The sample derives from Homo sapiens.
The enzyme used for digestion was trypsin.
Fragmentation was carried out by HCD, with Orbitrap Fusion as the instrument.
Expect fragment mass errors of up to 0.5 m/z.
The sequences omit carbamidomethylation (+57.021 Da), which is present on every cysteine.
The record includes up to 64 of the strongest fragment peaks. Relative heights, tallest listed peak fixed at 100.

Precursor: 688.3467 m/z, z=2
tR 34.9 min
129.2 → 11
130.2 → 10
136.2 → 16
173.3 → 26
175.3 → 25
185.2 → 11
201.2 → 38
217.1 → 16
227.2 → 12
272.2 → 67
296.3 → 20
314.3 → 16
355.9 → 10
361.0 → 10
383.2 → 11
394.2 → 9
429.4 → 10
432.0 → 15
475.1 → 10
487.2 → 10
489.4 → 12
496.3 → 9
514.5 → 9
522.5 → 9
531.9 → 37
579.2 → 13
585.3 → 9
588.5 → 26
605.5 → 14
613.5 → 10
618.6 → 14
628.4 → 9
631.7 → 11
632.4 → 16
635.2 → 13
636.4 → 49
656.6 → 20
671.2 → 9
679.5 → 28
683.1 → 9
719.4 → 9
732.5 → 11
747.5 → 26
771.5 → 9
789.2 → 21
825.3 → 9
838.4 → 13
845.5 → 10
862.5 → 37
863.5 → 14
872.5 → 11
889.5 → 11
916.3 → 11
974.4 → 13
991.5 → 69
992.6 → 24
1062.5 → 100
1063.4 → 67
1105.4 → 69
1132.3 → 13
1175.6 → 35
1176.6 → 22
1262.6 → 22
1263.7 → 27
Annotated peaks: 173.3 [a(2)], 175.3 [y(1)], 201.2 [b(2)], 296.3 [b(3)-H2O], 314.3 [b(3)], 432.0 [y(6)²⁺], 489.4 [y(3)], 496.3 [b(5)-H2O or y(7)²⁺], 514.5 [b(5)], 531.9 [y(8)²⁺], 588.5 [y(9)²⁺], 679.5 [p-H2O²⁺], 747.5 [y(5)], 845.5 [y(6)-NH3], 862.5 [y(6)], 863.5 [y(6)+i], 974.4 [y(7)-NH3], 991.5 [y(7)], 992.6 [y(7)+i], 1062.5 [y(8)], 1063.4 [y(8)+i], 1175.6 [y(9)], 1176.6 [y(9)+i], 1262.6 [y(10)]
Match: ISIAEDEEWKR (85%); ISLAEDEEWKR (15%)
The I/L forms fit the peaks equally well.
Modifications: none | Calculated mass: 1374.6779 Da | Share of listed intensity explained: 53% | Bond coverage: 8 of 10 | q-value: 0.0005 | Observed mass: 1374.679 Da | Termini: one end was not made by the enzyme